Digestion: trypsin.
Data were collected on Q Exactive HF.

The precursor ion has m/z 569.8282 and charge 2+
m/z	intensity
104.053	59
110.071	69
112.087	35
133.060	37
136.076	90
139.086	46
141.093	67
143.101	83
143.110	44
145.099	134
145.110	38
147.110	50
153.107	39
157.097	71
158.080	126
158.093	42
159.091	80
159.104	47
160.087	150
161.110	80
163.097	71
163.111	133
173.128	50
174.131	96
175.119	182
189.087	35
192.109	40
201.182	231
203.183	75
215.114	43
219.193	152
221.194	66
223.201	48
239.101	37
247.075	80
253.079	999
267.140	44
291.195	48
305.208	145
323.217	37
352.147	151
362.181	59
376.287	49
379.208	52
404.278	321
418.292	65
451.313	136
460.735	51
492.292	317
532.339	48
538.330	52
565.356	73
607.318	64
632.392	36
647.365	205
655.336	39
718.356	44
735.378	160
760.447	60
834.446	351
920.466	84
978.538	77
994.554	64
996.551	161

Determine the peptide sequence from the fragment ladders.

Precursor m/z = 569.8282, charge = 2+, neutral mass = 1137.642 Da.

y series (read from the C-terminus; start 19.018, water plus a proton):
y1 175.119: +156.101 = R
y3 379.208: +204.089 = a gap (could be F + G, in either order)
y4 492.292: +113.084 = L/I
y5 607.318: +115.026 = D
y6 735.378: +128.060 = Q
Subtracting the last y ion from MH+: 403.27 = V with the terminal +304.21

Take a proton (1.007) as the start and read the b series from the N-terminus:
b1 404.278: +403.271 = V with the terminal +304.21
b2 532.339: +128.061 = Q
b3 647.365: +115.026 = D
b4 760.447: +113.082 = L/I
Interval from the last b ion to the full peptide (MH+ less H2O): 360.19 = an unassigned stretch

The steps fix [iTRAQ8plex]-VQDL<gap 204.089>R, where a mass stands for residues that they leave open. Each L may be isoleucine.

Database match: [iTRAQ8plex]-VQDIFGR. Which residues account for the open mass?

The gap of 204.089 is FG, calculated 204.090.
Peptide mass: 1137.645 Da (calculated).

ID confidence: high, 98%
Matched peaks: {"y1 +R": 175.119, "y3 +FG": 379.208, "y4 +I": 492.292, "y5 +D": 607.318, "y6 +Q": 735.378, "b1 +[iTRAQ8plex]-V": 404.278, "b2 +Q": 532.339, "b3 +D": 647.365, "b4 +I": 760.447, "y1-NH3": 158.093, "y2-NH3": 215.114, "y3-NH3": 362.181, "y6-NH3": 718.356, "a1": 376.287, "immonium R-NH3": 112.087}